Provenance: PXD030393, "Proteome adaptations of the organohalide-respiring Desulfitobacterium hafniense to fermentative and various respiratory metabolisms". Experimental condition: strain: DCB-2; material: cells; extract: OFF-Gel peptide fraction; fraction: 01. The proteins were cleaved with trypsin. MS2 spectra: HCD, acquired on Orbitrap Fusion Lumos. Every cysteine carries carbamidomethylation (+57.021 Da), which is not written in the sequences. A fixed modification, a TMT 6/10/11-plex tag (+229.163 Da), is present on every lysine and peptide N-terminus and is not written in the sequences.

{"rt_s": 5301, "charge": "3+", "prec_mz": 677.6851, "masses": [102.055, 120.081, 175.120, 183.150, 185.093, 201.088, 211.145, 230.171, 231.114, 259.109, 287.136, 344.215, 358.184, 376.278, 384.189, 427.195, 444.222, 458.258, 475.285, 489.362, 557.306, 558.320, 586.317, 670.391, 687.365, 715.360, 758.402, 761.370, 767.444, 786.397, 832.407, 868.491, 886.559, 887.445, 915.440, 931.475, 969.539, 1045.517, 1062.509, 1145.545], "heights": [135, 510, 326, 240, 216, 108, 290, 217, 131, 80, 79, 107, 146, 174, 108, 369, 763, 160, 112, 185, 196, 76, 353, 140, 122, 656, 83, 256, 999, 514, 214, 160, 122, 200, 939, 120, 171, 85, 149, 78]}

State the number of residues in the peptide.
16 amino acid residues.

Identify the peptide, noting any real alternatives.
{"NNQEAEFTTPLIPGDR": "99%"}

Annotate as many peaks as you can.
Imm-E 102.055, Imm-F 120.081, y1+ 175.120, internal PL-CO 183.150, internal EA 201.088, internal PL 211.145, tag ion 230.171, b1+ 344.215, y4-NH3+ 427.195, y4+ 444.222, b2+ 458.258, y5+ 557.306, a3+ 558.320, b3+ 586.317, y6+ 670.391, a4+ 687.365, b4+ 715.360, a5+ 758.402, y7+ 767.444, b5+ 786.397, y8+ 868.491, a6+ 887.445, b6+ 915.440, y9+ 969.539, b7+ 1062.509, b8-H2O+ 1145.545

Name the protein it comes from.
Cell division protein (Dhaf_2994, B8FYU4), residues 677 to 692.

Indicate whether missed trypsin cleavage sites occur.
No missed sites.